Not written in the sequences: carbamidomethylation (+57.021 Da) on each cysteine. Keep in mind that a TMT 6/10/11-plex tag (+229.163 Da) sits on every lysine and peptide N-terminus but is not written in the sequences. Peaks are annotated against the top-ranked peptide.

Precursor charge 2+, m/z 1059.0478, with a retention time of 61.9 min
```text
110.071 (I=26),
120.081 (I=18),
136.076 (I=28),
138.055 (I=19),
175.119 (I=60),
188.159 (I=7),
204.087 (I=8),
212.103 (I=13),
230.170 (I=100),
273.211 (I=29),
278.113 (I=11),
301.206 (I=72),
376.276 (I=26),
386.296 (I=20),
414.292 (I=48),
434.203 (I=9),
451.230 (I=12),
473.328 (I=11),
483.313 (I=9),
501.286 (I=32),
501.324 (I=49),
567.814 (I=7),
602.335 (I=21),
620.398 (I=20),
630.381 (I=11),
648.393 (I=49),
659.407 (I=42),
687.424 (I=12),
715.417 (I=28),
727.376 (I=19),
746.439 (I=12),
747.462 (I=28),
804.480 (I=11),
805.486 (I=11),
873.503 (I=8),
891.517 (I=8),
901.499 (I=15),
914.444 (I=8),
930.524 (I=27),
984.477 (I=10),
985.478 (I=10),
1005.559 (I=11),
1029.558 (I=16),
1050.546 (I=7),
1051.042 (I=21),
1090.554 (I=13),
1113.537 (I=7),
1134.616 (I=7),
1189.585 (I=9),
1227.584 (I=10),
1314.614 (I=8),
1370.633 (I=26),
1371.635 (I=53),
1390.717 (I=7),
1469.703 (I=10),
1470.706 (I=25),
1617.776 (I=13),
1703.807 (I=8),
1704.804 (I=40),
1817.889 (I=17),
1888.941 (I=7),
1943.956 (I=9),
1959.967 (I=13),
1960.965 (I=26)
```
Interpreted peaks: {"y(1)": 175.119, "y(3)": 451.230, "y(5)": 727.376, "y(8)": 984.477, "y(12)": 1370.633, "y(13)": 1469.703, "y(15)": 1703.807, "b(1)": 301.206, "b(2)": 414.292, "b(3)": 501.324, "b(4)": 648.393, "b(5)": 747.462, "b(6)": 804.480, "b(7)": 891.517, "b(8)": 1005.559, "b(12)": 1390.717, "y(3)-NH3": 434.203, "b(3)-H2O": 483.313, "b(4)-H2O": 630.381, "b(7)-H2O": 873.503, "a(1)": 273.211, "a(2)": 386.296, "a(3)": 473.328, "a(4)": 620.398, "prec-NH3++": 1050.546, "immonium F": 120.081, "immonium Y": 136.076, "intact tag": 230.170, "b(6) isotope": 805.486, "y(8) isotope": 985.478}
Suggested sequence: AISFVGSNQAGEYIFER
Confidence: 99%
PTMs: only the fixed ones
Molecular formula: C93[13C]4H146N23[15N]O29
Monoisotopic mass: 2116.0792 Da
Share of listed intensity explained: 54%
Cleavages seen: 12 of 16
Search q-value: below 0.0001
Source protein: Methylmalonate-semialdehyde/malonate-semialdehyde dehydrogenase [acylating], mitochondrial (Aldh6a1, Q9EQ20)
Protein's organism: Mus musculus
Neutral mass: 2116.081 Da
Residues the ladder does not order: A10-E12, Y13-I14, F15-E16

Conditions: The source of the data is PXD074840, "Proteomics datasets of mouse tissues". Species: Mus musculus. The sample: strain: C57BL/6N; sex: male and female mixed in TMT set. Protein digestion was performed with trypsin. For these measurements the instrument was Orbitrap Exploris 240 and fragmentation was done by HCD.